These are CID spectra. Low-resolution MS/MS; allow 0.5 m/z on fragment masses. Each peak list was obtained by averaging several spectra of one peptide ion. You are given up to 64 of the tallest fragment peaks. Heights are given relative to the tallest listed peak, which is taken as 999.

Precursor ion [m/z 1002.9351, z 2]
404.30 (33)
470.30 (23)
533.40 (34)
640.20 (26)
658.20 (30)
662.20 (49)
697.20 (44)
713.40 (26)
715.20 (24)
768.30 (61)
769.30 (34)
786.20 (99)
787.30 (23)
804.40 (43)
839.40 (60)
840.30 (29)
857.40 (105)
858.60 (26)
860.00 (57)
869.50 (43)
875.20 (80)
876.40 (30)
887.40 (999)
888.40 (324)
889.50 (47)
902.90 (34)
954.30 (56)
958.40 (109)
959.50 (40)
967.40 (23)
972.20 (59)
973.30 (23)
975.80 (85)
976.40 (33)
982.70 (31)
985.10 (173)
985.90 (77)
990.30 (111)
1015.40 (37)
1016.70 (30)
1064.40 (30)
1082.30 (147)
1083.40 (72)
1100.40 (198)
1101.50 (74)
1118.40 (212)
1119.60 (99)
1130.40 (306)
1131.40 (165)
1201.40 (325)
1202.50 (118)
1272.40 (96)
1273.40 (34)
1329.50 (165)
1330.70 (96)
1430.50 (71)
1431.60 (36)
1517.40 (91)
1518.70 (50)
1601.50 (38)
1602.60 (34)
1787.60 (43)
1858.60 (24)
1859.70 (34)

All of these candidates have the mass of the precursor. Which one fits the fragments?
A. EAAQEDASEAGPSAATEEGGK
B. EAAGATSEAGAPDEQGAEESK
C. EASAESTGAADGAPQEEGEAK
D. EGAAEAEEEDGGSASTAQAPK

EASAESTGAADGAPQEEGEAK, labeled C.

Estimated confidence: 99%
Assigned peaks: 887.40 = y8 | 1201.40 = y12 | 888.40 = y8 isotope | 1130.40 = y11 | 1118.40 = b13 | 1100.40 = b13-H2O | 1329.50 = y14 | 1131.40 = y11 isotope | 1202.50 = y12 isotope | 990.30 = b11 | 958.40 = y9 | 857.40 = b10-H2O | 786.20 = b9-H2O | 1119.60 = b13 isotope | 1330.70 = y14 isotope | 1272.40 = y13 | 1517.40 = y16 | 875.20 = b10 | 1101.50 = b13-H2O isotope | 1430.50 = y15 | 972.20 = b11-H2O | 662.20 = y6 | 1787.60 = b19 | 959.50 = y9 isotope | 1601.50 = b17 | 1015.40 = y10 | 1431.60 = y15 isotope | 902.90 = y19(2+) | 1273.40 = y13 isotope | 1859.70 = b20 isotope | 1602.60 = b17 isotope | 404.30 = y4 | 658.20 = b7-H2O | 858.60 = b10-H2O isotope | 715.20 = b8-H2O | 1858.60 = b20 | 787.30 = b9-H2O isotope